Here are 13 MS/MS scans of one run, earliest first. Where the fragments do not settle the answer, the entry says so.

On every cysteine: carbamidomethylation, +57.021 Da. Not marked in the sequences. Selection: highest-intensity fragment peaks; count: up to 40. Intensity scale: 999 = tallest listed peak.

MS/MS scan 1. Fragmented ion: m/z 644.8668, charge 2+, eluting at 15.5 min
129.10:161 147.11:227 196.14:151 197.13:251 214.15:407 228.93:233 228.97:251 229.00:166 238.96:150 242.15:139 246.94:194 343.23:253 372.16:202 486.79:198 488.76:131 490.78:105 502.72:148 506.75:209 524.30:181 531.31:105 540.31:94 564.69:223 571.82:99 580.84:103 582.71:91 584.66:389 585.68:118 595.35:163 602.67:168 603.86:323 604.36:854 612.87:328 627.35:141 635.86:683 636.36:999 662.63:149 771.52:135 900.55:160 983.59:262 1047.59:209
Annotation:
147.11: y1
343.23: y3
771.52: y7
900.55: y8
1047.59: y9
524.30: y9^2
580.84: y10^2
242.15: b2
571.82: b10^2
129.10: y1-H2O
983.59: y9-CH4SO
372.16: b3-NH3
214.15: a2
612.87: parent-CH4SO^2
635.86: parent-H2O^2
636.36: parent-NH3^2
Candidate sequences:
1. QIM[Oxidation]ESAK[Methyl]KPVK, 45%
2. QIM[Oxidation]ESAKK[Methyl]PVK, 45%
Same sequence; the site is what is uncertain.

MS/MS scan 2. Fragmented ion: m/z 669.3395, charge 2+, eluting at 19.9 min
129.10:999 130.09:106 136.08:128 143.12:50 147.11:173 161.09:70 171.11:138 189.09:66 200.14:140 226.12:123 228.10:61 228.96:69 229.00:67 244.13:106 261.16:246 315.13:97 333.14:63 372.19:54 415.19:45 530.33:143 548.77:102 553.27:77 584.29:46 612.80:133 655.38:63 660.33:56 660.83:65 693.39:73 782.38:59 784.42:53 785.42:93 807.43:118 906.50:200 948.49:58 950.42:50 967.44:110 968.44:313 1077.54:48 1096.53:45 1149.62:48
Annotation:
147.11: y1
261.16: y2
553.27: y4
967.44: y8
171.11: b2
655.38: b7
784.42: b8
129.10: y1-H2O
130.09: y1-NH3
244.13: y2-NH3
372.19: y3-H2O
950.42: y8-NH3
143.12: a2
660.33: parent-NH3^2
415.19: internal GEVE
136.08: Y immonium
660.83: parent-NH3^2 iso1
785.42: b8 iso1
968.44: y8 iso1
Candidate sequences:
1. LGAKGEVEYENK picked at isotope +1, 99%

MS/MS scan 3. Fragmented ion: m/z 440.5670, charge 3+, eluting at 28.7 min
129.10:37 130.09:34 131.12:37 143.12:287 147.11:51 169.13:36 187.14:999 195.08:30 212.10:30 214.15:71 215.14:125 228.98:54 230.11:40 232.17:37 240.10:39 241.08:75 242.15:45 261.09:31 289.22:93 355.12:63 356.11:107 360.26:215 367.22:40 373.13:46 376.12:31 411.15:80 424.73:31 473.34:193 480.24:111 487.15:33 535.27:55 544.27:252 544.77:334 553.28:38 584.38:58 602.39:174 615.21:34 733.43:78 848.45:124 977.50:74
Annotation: nothing assigned
Candidate sequences: none found

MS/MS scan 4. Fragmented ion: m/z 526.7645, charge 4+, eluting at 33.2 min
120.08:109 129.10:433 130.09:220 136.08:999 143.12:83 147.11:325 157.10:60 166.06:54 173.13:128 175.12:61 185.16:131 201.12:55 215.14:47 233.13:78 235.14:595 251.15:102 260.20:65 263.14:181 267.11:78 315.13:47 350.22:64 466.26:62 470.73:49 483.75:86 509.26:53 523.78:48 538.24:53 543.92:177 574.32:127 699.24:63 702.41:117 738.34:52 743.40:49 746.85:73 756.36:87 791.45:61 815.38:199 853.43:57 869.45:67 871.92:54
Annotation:
147.11: y1
260.20: y2
574.32: y5
702.41: y6
466.26: y8^2
523.78: y9^2
746.85: y12^2
815.38: y13^2
543.92: y13^3
871.92: y14^2
263.14: b2
129.10: y1-H2O
130.09: y1-NH3
738.34: y12-NH3^2
235.14: a2
251.15: internal IH
267.11: internal HE
315.13: internal DQA
350.22: internal VIH
136.08: Y immonium
Candidate sequences:
1. VYVIHEW[Oxidation]DDTQKDQALK, 70%

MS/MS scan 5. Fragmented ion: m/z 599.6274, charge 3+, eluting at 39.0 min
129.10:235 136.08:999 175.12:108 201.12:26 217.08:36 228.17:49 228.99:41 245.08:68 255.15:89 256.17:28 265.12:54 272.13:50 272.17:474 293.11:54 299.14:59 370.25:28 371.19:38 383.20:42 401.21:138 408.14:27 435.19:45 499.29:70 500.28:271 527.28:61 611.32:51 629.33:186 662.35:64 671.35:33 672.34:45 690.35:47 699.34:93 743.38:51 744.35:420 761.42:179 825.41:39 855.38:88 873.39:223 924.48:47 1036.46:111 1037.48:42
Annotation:
175.12: y1
272.17: y2
401.21: y3
500.28: y4
629.33: y5
744.35: y6
873.39: y7
1036.46: y8
228.17: b2
499.29: b5
761.42: b7
924.48: b8
255.15: y2-NH3
383.20: y3-H2O
611.32: y5-H2O
855.38: y7-H2O
217.08: internal ED-CO
245.08: internal ED
265.12: internal YE-CO
272.13: internal VN[Deamidated]G
293.11: internal YE
371.19: internal VN[Deamidated]GV
408.14: internal YED
435.19: internal N[Deamidated]GVY
136.08: Y immonium
Candidate sequences:
1. VKVN[Deamidated]GVYYEDEVEPR, 95%

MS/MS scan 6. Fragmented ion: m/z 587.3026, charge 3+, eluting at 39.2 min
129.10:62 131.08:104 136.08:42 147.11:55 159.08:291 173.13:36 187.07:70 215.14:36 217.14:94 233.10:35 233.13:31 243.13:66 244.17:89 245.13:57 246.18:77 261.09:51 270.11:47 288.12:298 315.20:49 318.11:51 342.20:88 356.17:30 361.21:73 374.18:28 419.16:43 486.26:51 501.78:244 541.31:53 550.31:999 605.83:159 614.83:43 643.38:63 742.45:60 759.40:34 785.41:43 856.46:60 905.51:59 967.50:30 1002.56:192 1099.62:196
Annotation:
147.11: y1
244.17: y2
315.20: y3
643.38: y6
742.45: y7
905.51: y8
1002.56: y9
501.78: y9^2
1099.62: y10
550.31: y10^2
614.83: y11^2
159.08: b2
288.12: b3
419.16: b4
129.10: y1-H2O
541.31: y10-H2O^2
605.83: y11-H2O^2
270.11: b3-H2O
131.08: a2
187.07: internal GE
215.14: internal LE-CO
217.14: internal ML-CO
233.10: internal EM-CO
243.13: internal LE
245.13: internal ML
261.09: internal EM
318.11: internal GEM
374.18: internal EML
136.08: Y immonium
Candidate sequences:
1. TGEMLEPPYVAK[Methyl]DAPK, 55%
2. TGEMLEPPYVAKD[Methyl]APK, 35%
Same sequence; the site is what is uncertain.

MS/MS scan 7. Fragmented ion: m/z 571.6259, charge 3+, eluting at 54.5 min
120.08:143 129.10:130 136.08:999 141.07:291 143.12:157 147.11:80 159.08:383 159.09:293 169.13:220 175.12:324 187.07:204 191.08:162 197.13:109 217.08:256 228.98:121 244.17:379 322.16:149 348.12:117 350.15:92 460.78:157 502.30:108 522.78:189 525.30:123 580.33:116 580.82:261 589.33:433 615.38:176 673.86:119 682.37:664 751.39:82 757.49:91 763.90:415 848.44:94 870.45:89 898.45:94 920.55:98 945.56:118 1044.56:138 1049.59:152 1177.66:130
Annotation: nothing assigned
Candidate sequences: no peptide assigned

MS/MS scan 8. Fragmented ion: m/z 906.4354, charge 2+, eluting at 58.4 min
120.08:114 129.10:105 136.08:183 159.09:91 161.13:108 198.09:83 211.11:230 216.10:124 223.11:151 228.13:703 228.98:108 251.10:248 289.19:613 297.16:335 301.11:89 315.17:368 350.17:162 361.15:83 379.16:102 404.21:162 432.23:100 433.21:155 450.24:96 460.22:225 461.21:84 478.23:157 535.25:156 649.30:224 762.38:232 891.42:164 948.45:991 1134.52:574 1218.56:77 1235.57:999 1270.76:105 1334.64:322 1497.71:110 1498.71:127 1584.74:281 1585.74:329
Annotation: nothing assigned
Candidate sequences: no peptide assigned

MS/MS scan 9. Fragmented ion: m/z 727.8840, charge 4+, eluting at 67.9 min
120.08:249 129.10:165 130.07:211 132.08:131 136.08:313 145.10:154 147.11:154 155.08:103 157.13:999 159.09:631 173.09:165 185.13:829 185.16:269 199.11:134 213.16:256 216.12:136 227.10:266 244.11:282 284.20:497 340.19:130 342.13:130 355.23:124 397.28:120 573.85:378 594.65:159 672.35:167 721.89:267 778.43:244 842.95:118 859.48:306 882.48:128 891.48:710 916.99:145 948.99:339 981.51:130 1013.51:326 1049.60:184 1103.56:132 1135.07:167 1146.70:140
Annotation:
147.11: y1
672.35: y11^2
721.89: y12^2
778.43: y13^2
842.95: y14^2
891.48: y15^2
594.65: y15^3
948.99: y16^2
1013.51: y17^2
1135.07: y19^2
185.13: b2
397.28: b4
129.10: y1-H2O
859.48: y15-CH4SO^2
882.48: y15-H2O^2
916.99: y16-CH4SO^2
981.51: y17-CH4SO^2
157.13: a2
145.10: internal AT-CO
155.08: internal AT-H2O
173.09: internal AT
185.16: internal IV-CO
199.11: internal PE-CO
213.16: internal IV
216.12: internal GW-CO
227.10: internal PE
244.11: internal GW
340.19: internal PEI
342.13: internal EDP
159.09: W immonium
Candidate sequences:
1. AIVLATAGWEDPEIVLEAQK[Methyl]M[Oxidation]ISEHK, 20%
2. AIVLATAGWEDPEIVLEAQKM[Oxidation]ISE[Methyl]HK, 5%
3. AIVLATAGWEDPEIVLE[Methyl]AQKM[Oxidation]ISEHK, 5%
Same sequence; the site is what is uncertain.

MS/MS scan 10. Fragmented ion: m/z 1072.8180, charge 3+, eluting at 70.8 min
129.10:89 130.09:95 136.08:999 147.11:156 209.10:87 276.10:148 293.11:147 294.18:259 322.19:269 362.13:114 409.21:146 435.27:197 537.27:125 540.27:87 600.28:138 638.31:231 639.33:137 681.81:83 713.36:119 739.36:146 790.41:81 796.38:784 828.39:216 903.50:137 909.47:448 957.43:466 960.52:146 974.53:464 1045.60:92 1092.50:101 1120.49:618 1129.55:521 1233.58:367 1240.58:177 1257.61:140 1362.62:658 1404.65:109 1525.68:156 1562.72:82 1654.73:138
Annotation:
147.11: y1
294.18: y2
409.21: y3
537.27: y4
638.31: y5
739.36: y6
796.38: y7
909.47: y8
1129.55: y10
1257.61: y11
600.28: b5
713.36: b6
129.10: y1-H2O
130.09: y1-NH3
1240.58: y11-NH3
1525.68: b26-H2O^2
293.11: internal EY
136.08: Y immonium
Candidate sequences:
1. ALYHDLEEYLEYESAMQGYLGTTQDFK picked at isotope +2, 80%
2. ALYHDLEEYLEYESAMQ[Deamidated]GYLGTTQDFK picked at isotope +1, 10%
Deamidation and a 13C precursor both add about 1 Da.

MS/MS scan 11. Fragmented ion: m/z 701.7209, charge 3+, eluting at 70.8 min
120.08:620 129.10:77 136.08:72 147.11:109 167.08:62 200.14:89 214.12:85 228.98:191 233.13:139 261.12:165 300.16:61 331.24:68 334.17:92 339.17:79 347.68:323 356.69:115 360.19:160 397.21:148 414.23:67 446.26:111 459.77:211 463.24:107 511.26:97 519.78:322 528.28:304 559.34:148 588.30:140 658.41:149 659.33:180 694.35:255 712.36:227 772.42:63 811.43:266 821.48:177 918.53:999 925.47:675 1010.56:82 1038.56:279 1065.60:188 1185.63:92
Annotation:
147.11: y1
331.24: y3
446.26: y4
559.34: y5
658.41: y6
821.48: y7
918.53: y8
459.77: y8^2
1065.60: y9
200.14: b2
414.23: b4
528.28: b5
712.36: b7
356.69: b7^2
811.43: b8
925.47: b9
463.24: b9^2
1038.56: b10
519.78: b10^2
1185.63: b11
129.10: y1-H2O
397.21: b4-NH3
511.26: b5-NH3
694.35: b7-H2O
347.68: b7-H2O^2
1010.56: a10
214.12: internal VN
233.13: internal PY-CO
261.12: internal PY
300.16: internal LDA
360.19: internal PYV
588.30: internal PYVLD
120.08: F immonium
136.08: Y immonium
Candidate sequences:
1. KAAE[Methyl]NPSVNLFPYVLDAIK, 80%
2. K[Methyl]AAENPSVNLFPYVLDAIK, 10%
Same sequence; the site is what is uncertain.

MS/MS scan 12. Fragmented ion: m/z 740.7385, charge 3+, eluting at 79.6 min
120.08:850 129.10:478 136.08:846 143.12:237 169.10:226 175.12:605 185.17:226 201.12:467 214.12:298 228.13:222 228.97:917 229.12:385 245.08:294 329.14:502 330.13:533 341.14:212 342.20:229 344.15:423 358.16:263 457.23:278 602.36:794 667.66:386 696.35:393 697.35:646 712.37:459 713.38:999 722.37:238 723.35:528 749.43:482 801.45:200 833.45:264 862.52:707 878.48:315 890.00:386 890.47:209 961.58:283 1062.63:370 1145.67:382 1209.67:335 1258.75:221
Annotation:
175.12: y1
602.36: y5
749.43: y6
862.52: y7
961.58: y8
1062.63: y9
1209.67: y10
833.45: y14^2
890.00: y15^2
214.12: b2
329.14: b3
1145.67: y10-CH4SO
1258.75: y11-CH4SO
801.45: y14-CH4SO^2
344.15: internal DEV
358.16: internal LDE
457.23: internal DLLD
120.08: F immonium
Candidate sequences:
1. VNDLLDEVIM[Oxidation]TVLFPSTK[Methyl]R, 85%

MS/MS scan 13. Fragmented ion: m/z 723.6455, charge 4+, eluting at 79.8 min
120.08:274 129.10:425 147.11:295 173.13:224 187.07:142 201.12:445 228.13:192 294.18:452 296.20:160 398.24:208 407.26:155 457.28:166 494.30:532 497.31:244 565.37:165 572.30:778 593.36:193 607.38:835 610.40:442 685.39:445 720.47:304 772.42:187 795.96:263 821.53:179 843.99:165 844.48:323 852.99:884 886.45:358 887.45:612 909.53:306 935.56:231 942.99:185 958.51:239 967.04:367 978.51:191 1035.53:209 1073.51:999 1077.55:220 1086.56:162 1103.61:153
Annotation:
147.11: y1
294.18: y2
407.26: y3
494.30: y4
607.38: y5
720.47: y6
935.56: y8
795.96: y14^2
852.99: y15^2
909.53: y16^2
967.04: y17^2
457.28: b5
572.30: b6
685.39: b7
772.42: b8
887.45: b9
1073.51: b11
886.45: b17^2
942.99: b18^2
978.51: b19^2
1035.53: b20^2
129.10: y1-H2O
843.99: y15-H2O^2
844.48: y15-NH3^2
173.13: internal SI-CO
187.07: internal AD
201.12: internal SI
228.13: internal IN
120.08: F immonium
Candidate sequences:
1. KSIGADISDADINSIRDLANTILSLFK picked at isotope +1, 99%

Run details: Recorded for this sample: organism: Metallosphaera javensis; material: whole cells; treatment: none (host monoculture). Protease for the digest: trypsin. Instrument and fragmentation method: Orbitrap Exploris 480, HCD.